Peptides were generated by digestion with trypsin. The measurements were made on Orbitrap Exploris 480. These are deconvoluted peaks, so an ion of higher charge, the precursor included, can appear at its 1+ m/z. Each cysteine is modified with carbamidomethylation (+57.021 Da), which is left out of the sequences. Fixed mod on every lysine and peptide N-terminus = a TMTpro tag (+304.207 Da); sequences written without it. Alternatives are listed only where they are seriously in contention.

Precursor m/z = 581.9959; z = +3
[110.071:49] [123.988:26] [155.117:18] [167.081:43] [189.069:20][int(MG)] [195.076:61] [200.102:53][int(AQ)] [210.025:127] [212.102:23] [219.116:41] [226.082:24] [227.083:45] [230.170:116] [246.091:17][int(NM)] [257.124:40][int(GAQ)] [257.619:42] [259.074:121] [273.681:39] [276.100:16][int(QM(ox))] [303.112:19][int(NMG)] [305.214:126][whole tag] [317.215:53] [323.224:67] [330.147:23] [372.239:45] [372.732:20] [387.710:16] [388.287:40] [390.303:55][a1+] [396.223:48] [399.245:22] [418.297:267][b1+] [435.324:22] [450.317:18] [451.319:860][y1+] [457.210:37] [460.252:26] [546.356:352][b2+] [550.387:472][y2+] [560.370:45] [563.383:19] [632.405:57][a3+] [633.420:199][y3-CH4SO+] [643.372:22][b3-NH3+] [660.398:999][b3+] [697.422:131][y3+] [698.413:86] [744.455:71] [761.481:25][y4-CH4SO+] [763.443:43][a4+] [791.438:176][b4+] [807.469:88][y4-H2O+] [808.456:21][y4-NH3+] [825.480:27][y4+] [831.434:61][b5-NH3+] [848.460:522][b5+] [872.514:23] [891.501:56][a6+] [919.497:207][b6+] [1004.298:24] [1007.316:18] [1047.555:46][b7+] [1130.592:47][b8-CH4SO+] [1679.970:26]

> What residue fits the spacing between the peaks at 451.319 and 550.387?
The interval measures 99.068 and matches valine (V), residue mass 99.068.

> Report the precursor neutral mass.
Applying (m/z − 1.00728) × 3 yields 1742.966 Da.

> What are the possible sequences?
1. LQNMGAQM(ox)VK (confident)

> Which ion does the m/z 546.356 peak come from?
m/z 546.356 is due to b2+, that is, the first 2 residues (LQ), charge 1+.

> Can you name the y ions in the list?
y1, y2, y3 and y4.